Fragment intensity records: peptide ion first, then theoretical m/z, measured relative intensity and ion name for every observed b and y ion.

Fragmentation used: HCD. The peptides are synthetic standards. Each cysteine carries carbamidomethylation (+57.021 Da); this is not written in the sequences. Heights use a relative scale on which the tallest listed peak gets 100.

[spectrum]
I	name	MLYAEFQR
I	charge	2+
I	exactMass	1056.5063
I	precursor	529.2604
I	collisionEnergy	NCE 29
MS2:
175.119(17) y1
245.132(26) b2
408.195(9) b3
450.246(4) y3
579.289(20) y4
650.326(45) y5
813.389(100) y6
926.473(15) y7

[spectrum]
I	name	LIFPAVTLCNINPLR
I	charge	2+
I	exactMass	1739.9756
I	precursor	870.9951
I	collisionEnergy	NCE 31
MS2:
175.119(7) y1
227.175(57) b2
288.203(1) y2
374.244(7) b3
385.256(23) y3
471.297(2) b4
499.299(20) y4
542.334(3) b5
550.798(1) y9^2
600.332(2) y10^2
612.383(8) y5
641.402(4) b6
684.377(59) y12^2
726.426(17) y6
742.450(1) b7
757.911(45) y13^2
886.456(55) y7
999.540(39) y8
1100.588(100) y9
1199.656(35) y10
1270.694(27) y11
1367.746(98) y12
1514.815(16) y13

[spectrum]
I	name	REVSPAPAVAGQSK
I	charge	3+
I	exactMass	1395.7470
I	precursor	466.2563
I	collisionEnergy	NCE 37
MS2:
147.113(5) y1
234.145(24) y2
236.629(2) b4^2
285.156(4) b5^2
286.151(5) b2
295.169(1) y6^2
320.674(2) b6^2
362.203(4) y3
369.201(3) b7^2
379.214(16) y8^2
385.219(8) b3
404.719(1) b8^2
419.225(34) y4
472.251(99) b4
490.262(57) y5
569.304(7) b5
589.330(43) y6
640.341(100) b6
660.367(38) y7
737.394(1) b7
757.420(25) y8
808.431(14) b8
828.457(1) y9
907.500(1) b9

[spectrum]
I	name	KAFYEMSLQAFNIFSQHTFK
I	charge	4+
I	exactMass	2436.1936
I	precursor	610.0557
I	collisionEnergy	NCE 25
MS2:
147.113(9) y1
200.139(5) b2
294.181(4) y2
320.160(3) b5^2
347.208(4) b3
385.681(3) b6^2
395.229(6) y3
429.197(11) b7^2
447.727(7) y7^2
485.739(3) b8^2
489.917(6) y12^3
504.269(6) y8^2
510.271(12) b4
549.768(5) b9^2
561.291(19) y9^2
585.287(3) b10^2
634.825(40) y10^2
639.314(47) b5
660.346(6) y5
670.343(86) y11^2
734.373(100) y12^2
747.378(16) y6
770.354(23) b6
790.915(20) y13^2
834.431(31) y14^2
857.386(54) b7
894.447(27) y7
899.951(6) y15^2
970.470(16) b8
1007.531(9) y8
1121.574(8) y9
1268.642(4) y10

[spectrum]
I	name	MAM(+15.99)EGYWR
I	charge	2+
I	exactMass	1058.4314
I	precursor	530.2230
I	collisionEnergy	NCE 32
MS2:
175.119(26) y1
203.085(34) b2
350.120(16) b3
361.198(18) y2
429.184(34) y6^2
464.703(15) y7^2
524.262(15) y3
581.283(79) y4
710.326(100) y5
857.361(57) y6
928.398(42) y7